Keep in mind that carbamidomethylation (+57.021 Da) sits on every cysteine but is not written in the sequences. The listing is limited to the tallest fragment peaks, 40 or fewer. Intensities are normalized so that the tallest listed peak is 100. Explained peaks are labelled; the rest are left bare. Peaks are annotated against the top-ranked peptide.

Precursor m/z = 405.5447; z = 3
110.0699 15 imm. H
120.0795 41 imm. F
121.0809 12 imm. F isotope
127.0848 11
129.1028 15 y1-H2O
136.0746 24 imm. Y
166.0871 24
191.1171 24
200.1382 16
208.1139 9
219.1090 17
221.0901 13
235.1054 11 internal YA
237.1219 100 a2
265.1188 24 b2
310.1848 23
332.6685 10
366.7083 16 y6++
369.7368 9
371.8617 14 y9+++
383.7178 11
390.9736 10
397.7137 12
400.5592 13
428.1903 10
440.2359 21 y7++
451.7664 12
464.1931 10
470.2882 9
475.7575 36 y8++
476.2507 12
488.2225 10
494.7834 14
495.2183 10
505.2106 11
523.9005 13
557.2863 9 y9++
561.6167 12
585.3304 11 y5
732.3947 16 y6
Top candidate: TYAFFSHTIK (99%)
PTMs: none | Calculated monoisotopic mass: 1213.6132 Da | Precursor error: -0.7 ppm | Matched intensity: 53% | Source protein: Alpha-aminoadipic semialdehyde synthase, mitochondrial (AASS, Q9UDR5) | Organism: Homo sapiens | Stretches of unproven order: S6-K10

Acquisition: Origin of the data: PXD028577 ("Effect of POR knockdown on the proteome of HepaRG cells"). Source species: Homo sapiens. Proteomic effects of CRISPR/Cas9-mediated POR knockdown in the human hepatic cell line HepaRG were studied. Two independent POR knockdown lines were compared with a vector control line using label-free LC-MS/MS, with three biological replicates each. Cells lysed in 8 M urea, reduced with DTT, alkylated with IAA, trypsin digested, desalted on C18. LC-MS/MS on 1290 HPLC with 6550 iFunnel QTOF, peptide mapping column, 60 min gradient, data-dependent acquisition. The enzyme used for digestion was trypsin. Data acquired on 6550 iFunnel Q-TOF LC/MS.